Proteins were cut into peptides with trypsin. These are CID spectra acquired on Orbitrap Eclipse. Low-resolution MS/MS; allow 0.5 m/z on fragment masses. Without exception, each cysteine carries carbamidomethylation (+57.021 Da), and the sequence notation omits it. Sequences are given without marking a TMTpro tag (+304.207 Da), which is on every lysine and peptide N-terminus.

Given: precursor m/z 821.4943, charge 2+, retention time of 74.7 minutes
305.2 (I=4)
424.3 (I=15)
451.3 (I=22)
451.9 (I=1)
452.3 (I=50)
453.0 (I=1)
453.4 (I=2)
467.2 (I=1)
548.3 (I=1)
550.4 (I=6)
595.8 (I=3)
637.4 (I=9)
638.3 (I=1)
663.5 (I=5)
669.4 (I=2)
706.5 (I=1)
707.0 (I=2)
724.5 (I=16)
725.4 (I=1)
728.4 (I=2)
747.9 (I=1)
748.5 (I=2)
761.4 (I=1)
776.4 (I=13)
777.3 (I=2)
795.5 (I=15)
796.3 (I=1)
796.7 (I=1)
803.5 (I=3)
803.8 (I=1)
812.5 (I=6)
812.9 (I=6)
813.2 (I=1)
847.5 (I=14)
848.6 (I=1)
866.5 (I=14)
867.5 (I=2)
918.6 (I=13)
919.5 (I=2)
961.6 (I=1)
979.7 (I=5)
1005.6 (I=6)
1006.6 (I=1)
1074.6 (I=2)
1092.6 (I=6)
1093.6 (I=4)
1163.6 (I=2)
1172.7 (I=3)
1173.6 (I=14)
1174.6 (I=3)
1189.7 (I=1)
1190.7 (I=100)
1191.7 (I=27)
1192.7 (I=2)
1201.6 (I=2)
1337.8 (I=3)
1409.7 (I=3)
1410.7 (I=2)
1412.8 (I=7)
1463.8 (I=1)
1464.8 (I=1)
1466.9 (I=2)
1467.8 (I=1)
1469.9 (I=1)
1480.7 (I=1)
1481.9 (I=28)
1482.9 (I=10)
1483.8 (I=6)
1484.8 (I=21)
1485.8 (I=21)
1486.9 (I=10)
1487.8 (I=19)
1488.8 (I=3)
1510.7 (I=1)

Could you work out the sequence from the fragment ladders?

From precursor m/z 821.4943 and charge 2+, the neutral mass comes to 1640.974 Da.

y-ion ladder, read starting at the C-terminus, from H2O plus a proton (19.018):
y1 451.3: +432.3 = K(+304.21)
y2 550.4: +99.1 = V
y3 637.4: +87.0 = S
y4 724.5: +87.1 = S
y5 795.5: +71.0 = A
y6 866.5: +71.0 = A
y7 979.7: +113.2 = L/I
y9 1190.7: +211.0 = maybe N + P; order not shown
Final y -> MH+: 451.3 = F with the terminal +304.21

b series from the N-terminal end, starting value H+ (1.007):
b1 452.3: +451.3 = F with the terminal +304.21
b3 663.5: +211.2 = maybe N + P; order not shown
b4 776.4: +112.9 = L/I
b5 847.5: +71.1 = A
b6 918.6: +71.1 = A
b7 1005.6: +87.0 = S
b8 1092.6: +87.0 = S
b9 1191.7: +99.1 = V
MH+ less water exceeds the last b ion by 432.3, corresponding to K(+304.21)

What the steps support is F[211.2]LAASSVK; they leave the rest open. Any L could be I.

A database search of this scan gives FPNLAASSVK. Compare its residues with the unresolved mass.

211.2: PN, 211.096 by calculation
The peptide's calculated mass is 1640.975 Da.

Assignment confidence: near certain
Labelled peaks: a1+ (424.3); y1+ (451.3); b1+ (452.3); y2+ (550.4); y9++ (595.8); y3+ (637.4); y3+ iso1 (638.3); b3+ (663.5); y4+ (724.5); y4+ iso1 (725.4); a4+ (748.5); b4+ (776.4); b4+ iso1 (777.3); y5+ (795.5); y5+ iso1 (796.3); precursor-H2O++ (812.5); b5+ (847.5); y6+ (866.5); y6+ iso1 (867.5); b6+ (918.6); b6+ iso1 (919.5); y7+ (979.7); b7+ (1005.6); b7+ iso1 (1006.6); b8-H2O+ (1074.6); b8+ (1092.6); y9-H2O+ (1172.7); b9-H2O+ or y9-NH3+ (1173.6); y9+ (1190.7); b9+ (1191.7); b9+ iso1 (1192.7)